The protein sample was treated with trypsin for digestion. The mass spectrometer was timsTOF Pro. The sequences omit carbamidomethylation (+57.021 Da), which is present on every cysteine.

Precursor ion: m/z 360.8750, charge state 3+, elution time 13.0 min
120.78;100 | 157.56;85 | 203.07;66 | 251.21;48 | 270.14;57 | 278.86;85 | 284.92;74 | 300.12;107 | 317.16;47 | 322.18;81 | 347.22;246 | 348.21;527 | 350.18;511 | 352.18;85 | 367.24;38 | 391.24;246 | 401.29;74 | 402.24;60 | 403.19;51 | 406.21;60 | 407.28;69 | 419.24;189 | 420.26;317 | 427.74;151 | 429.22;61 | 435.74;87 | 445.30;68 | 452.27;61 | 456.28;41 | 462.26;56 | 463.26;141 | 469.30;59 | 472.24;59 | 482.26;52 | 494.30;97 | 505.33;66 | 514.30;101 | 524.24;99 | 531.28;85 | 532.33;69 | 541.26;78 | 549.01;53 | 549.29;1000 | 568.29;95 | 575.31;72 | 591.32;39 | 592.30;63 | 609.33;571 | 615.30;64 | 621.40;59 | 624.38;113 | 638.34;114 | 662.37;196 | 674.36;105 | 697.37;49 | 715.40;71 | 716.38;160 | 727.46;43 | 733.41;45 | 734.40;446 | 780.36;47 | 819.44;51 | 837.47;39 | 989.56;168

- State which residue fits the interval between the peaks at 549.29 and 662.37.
  Peak-to-peak difference 113.08; matches leucine or isoleucine (L/I), residue mass 113.08.

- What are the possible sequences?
  PLHAISDLSK
Match probability: 0.99

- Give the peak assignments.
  {"348.21": "b3+", "403.19": "internal SDLS", "419.24": "b4+", "435.74": "y8++", "462.26": "y4+", "531.28": "y5-H2O+", "532.33": "b5+", "549.29": "y5+", "662.37": "y6+", "715.40": "y7-H2O+", "716.38": "b7-H2O+", "733.41": "y7+"}

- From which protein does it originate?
  H(+)-transporting two-sector ATPase (AM587_10013361, W2I7V0), residues 101 to 110.